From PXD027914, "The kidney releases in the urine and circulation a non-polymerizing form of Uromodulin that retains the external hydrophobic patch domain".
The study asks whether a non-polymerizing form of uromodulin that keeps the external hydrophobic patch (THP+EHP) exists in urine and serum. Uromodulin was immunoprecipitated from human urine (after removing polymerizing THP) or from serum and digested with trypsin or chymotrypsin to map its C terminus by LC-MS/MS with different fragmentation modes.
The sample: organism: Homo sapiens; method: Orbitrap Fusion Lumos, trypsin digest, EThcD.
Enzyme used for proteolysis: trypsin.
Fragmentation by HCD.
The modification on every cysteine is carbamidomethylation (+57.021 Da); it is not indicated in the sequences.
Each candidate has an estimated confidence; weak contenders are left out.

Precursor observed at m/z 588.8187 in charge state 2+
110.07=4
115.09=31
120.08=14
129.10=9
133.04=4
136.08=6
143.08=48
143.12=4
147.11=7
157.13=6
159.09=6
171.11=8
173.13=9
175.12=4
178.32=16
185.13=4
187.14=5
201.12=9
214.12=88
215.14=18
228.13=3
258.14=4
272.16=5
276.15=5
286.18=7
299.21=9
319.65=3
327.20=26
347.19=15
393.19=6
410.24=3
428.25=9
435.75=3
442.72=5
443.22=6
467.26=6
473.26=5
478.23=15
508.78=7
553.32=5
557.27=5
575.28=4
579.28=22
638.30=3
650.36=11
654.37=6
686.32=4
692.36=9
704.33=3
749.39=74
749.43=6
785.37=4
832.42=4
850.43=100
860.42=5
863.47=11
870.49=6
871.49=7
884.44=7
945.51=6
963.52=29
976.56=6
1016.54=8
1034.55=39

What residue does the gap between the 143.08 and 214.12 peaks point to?
A gap of 71.04 fits alanine (A), residue mass 71.04.

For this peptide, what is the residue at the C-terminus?
Lysine (K)

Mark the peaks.
147.11 = y1; 276.15 = y2; 347.19 = y3; 478.23 = y4; 579.28 = y5; 692.36 = y6; 749.39 = y7; 850.43 = y8; 963.52 = y9; 1034.55 = y10; 143.08 = b1; 214.12 = b2; 327.20 = b3; 428.25 = b4; 129.10 = y1-H2O; 258.14 = y2-H2O; 832.42 = y8-H2O; 945.51 = y9-H2O; 473.26 = y9-H2O++; 1016.54 = y10-H2O; 508.78 = y10-H2O++; 410.24 = b4-H2O; 467.26 = b5-H2O; 115.09 = a1; 299.21 = a3; 143.12 = int(GL-CO); 157.13 = int(AL-CO); 171.11 = int(GL); 185.13 = int(AL); 187.14 = int(LT-CO); 215.14 = int(LT); 272.16 = int(LTG); 286.18 = int(ALT)

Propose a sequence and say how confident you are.
- [Carbamyl]-VALTGLTMAEK [85%]

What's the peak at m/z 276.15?
That's y2 at m/z 276.15, in other words the last 2 residues (EK), charge 1+.

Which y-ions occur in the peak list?
y1, y2, y3, y4, y5, y6, y7, y8, y9 and y10.